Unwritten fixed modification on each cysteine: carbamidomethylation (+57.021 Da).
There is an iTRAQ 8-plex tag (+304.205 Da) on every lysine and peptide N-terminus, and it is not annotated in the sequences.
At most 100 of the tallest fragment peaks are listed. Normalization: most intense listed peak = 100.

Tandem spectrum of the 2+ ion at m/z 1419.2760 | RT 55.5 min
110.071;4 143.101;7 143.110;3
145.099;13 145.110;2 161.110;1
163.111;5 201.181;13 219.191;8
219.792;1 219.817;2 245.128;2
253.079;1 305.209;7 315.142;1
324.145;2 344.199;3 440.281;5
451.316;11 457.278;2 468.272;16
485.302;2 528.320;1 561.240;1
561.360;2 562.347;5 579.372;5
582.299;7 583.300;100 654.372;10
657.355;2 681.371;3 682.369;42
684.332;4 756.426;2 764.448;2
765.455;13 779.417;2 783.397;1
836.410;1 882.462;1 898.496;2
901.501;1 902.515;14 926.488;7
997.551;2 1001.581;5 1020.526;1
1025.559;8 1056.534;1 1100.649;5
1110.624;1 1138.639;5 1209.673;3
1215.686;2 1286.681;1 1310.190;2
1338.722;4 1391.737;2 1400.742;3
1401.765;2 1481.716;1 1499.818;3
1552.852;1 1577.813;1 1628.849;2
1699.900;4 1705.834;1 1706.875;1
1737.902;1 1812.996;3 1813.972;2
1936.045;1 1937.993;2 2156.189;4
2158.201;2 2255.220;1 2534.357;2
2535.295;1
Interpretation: YDVPFVLAEVNADVVHWQK
Reliability: 99%
Calculated mass: 2836.5373 Da | Matched intensity: 73% | Bond coverage: 17 of 18 | Neutral mass: 2836.537 Da | Order not shown by the fragments: N11-A12
Fragment matches: 451.316 y1 | 579.372 y2 | 765.455 y3 | 902.515 y4 | 1001.581 y5 | 1100.649 y6 | 1215.686 y7 | 1400.742 y9 | 1499.818 y10 | 1628.849 y11 | 1699.900 y12 | 1812.996 y13 | 2156.189 y16 | 2255.220 y17 | 468.272 b1 | 583.300 b2 | 682.369 b3 | 779.417 b4 | 926.488 b5 | 1025.559 b6 | 1138.639 b7 | 1209.673 b8 | 1338.722 b9 | 1737.902 b13 | 1936.045 b15 | 561.360 y2-H2O | 562.347 y2-NH3 | 898.496 y13-NH3^2 | 440.281 a1 | 654.372 a3 | 245.128 internal PF | 315.142 internal WQ | 324.145 internal HW | 457.278 internal PFVL | 657.355 internal PFVLAE | 110.071 immonium H | 305.209 cleaved tag

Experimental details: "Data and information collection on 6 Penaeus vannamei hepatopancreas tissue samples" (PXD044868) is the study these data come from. The material is from Penaeus vannamei. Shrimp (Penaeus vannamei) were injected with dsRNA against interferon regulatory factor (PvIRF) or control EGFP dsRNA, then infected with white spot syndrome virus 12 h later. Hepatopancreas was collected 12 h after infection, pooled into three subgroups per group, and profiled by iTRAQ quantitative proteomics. Recorded for this sample: material: hepatopancreas; treatment: white spot syndrome virus infection; time: 12 h post infection. Proteins were subjected to digestion with trypsin. Instrument: Q Exactive HF.